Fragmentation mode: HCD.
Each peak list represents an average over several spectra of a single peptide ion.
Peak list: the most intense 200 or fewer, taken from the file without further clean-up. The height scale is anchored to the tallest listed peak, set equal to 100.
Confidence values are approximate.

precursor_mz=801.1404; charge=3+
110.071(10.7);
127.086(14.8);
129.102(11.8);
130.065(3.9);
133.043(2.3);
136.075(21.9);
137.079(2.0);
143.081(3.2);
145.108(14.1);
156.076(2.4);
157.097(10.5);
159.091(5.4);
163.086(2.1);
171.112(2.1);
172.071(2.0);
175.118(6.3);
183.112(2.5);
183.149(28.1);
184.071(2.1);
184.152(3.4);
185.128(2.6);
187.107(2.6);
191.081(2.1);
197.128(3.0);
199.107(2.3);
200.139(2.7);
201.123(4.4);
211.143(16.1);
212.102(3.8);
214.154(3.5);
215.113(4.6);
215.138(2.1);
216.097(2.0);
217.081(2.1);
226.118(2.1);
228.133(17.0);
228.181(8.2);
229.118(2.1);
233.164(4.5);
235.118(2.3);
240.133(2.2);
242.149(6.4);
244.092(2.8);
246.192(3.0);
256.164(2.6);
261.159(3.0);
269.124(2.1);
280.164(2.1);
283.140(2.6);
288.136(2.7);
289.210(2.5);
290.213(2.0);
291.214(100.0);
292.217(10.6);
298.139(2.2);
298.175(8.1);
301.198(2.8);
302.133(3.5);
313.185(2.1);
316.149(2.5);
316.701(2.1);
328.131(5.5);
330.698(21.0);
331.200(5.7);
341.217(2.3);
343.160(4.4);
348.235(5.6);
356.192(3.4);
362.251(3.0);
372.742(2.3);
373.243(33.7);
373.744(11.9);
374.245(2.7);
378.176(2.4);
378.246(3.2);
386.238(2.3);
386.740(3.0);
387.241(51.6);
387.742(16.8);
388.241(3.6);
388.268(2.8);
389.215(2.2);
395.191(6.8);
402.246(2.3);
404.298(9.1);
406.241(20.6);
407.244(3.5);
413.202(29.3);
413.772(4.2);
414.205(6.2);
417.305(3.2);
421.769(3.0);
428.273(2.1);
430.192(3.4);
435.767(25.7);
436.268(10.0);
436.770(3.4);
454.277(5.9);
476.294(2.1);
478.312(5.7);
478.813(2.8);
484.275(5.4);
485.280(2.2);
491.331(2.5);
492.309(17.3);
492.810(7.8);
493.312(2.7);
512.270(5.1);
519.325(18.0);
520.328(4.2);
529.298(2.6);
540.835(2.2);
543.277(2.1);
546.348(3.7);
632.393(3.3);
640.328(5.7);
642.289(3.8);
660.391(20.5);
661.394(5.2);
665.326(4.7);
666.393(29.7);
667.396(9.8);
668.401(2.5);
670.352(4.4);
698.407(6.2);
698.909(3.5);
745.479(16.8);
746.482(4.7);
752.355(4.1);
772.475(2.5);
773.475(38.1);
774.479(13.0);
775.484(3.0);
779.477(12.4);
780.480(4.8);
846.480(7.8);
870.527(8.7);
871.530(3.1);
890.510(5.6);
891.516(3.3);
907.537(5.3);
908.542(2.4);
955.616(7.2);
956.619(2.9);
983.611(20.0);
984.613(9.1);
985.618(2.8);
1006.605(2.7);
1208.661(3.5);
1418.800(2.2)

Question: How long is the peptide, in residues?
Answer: The peptide is 17 residues long.

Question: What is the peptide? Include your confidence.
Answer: [iTRAQ4plex]-K[iTRAQ4plex]ENLPIPLSDVQIFLDK[iTRAQ4plex]
Confidence in the match: secure, 99%
Could also be: none

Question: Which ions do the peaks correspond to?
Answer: 291.214 y1; 387.241 b4(2+); 773.475 b4; 666.393 y4; 413.202 internal PLSD; 183.149 internal LP-CO; 435.767 b5(2+); 330.698 b3(2+); 406.241 y2; 660.391 b3; 983.611 b6; 519.325 y3; 492.309 b6(2+); 228.133 internal NL; 387.742 b4(2+) isotope; 745.479 a4; 211.143 internal LP; 145.108 tag ion; 774.479 b4 isotope; 779.477 y5; 292.217 y1 isotope; 436.268 b5(2+) isotope; 667.396 y4 isotope; 984.613 b6 isotope; 870.527 b5; 298.175 internal PLS; 492.810 b6(2+) isotope; 955.616 a6; 242.149 internal QI; 414.205 internal PLSD isotope; 698.407 b10(2+); 331.200 b3(2+) isotope; 640.328 internal PLSDVQ; 890.510 y6-NH3; 907.537 y6; 661.394 b3 isotope; 512.270 internal PLSDV; 780.480 y5 isotope; 746.482 a4 isotope; 233.164 internal IF-CO; 343.160 internal DVQ; 201.123 internal LS; 520.328 y3 isotope; 546.348 b2; 388.241 b4(2+) 2nd isotope; 302.133 internal SDV; 1208.661 y9; 698.909 b10(2+) isotope; 214.154 internal QI-CO; 407.244 y2 isotope; 436.770 b5(2+) 2nd isotope; 430.192 internal SDVQ; 184.152 internal LP-CO isotope; 632.393 a3; 891.516 y6-NH3 isotope; 417.305 b1; 871.530 b5 isotope; 261.159 internal IF; 775.484 b4 2nd isotope; 956.619 a6 isotope; 244.092 internal EN; 985.618 b6 2nd isotope; 200.139 internal NL-CO; 1006.605 y7; 493.312 b6(2+) 2nd isotope; 374.245 internal IFL; 183.112 internal LS-H2O; 316.149 internal LSD; 668.401 y4 2nd isotope; 908.542 y6 isotope; 341.217 internal VQI; 1418.800 y11; 389.215 y2-NH3; 298.139 internal LSD-H2O; 540.835 b7(2+); 280.164 internal PLS-H2O; 229.118 internal LD; 216.097 internal EN-CO

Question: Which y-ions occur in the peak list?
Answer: y1, y2, y3, y4, y5, y6, y7, y9 and y11.